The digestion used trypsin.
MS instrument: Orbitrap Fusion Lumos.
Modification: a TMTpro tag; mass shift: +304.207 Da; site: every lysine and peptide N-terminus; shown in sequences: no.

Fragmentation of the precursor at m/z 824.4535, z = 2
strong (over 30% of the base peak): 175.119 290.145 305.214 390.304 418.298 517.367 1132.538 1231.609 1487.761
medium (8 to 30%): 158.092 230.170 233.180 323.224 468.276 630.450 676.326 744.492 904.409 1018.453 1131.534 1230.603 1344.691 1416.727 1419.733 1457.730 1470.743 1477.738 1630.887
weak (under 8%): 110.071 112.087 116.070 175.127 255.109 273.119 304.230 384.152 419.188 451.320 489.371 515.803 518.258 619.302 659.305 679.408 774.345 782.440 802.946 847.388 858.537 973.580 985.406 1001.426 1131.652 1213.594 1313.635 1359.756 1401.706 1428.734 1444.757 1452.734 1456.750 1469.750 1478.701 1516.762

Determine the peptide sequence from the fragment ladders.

The uncharged mass of the precursor at m/z 824.4535 (2+) is 1646.892 Da.

Start at 19.018 (water plus a proton) and follow the y series from the C-terminus:
y1 175.119: +156.101 = R
y2 290.145: +115.026 = D
y3 419.188: +129.043 = E
y4 518.258: +99.070 = V
y5 619.302: +101.044 = T
y6 676.326: +57.024 = G
y8 847.388: +171.062 = a gap consistent with G + N
y9 904.409: +57.021 = G
y10 1018.453: +114.044 = N
y11 1131.534: +113.081 = L/I
y12 1230.603: +99.069 = V
Going from the last y ion to the whole peptide (MH+): 417.30 = L/I with the terminal +304.21

b ladder from the N-terminus, baseline proton = 1.007:
b1 418.298: +417.291 = L/I with the terminal +304.21
b2 517.367: +99.069 = V
b3 630.450: +113.083 = L/I
b4 744.492: +114.042 = N
b ion 858.537: +114.045 = possibly N, or G + G

From b 858.537, y 847.388 and the neutral mass: 57.02 = G
From b 858.537, y 676.326 and the neutral mass: 114.04 = N

The peptide matched here is LVINGGNGTVEDR; its mass is calculated as 1646.891 Da. Note that the steps do not separate L from I.

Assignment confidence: near certain
Identified fragments: 112.087 [imm(R-NH3)]; 158.092 [y1-NH3]; 175.119 [y1]; 273.119 [y2-NH3]; 290.145 [y2]; 305.214 [tag ion]; 390.304 [a1]; 418.298 [b1]; 419.188 [y3]; 489.371 [a2]; 517.367 [b2]; 518.258 [y4]; 619.302 [y5]; 630.450 [b3]; 659.305 [y6-NH3]; 676.326 [y6]; 744.492 [b4]; 847.388 [y8]; 858.537 [b6]; 904.409 [y9]; 1001.426 [y10-NH3]; 1018.453 [y10]; 1131.534 [y11]; 1230.603 [y12]; 1456.750 [b12-NH3]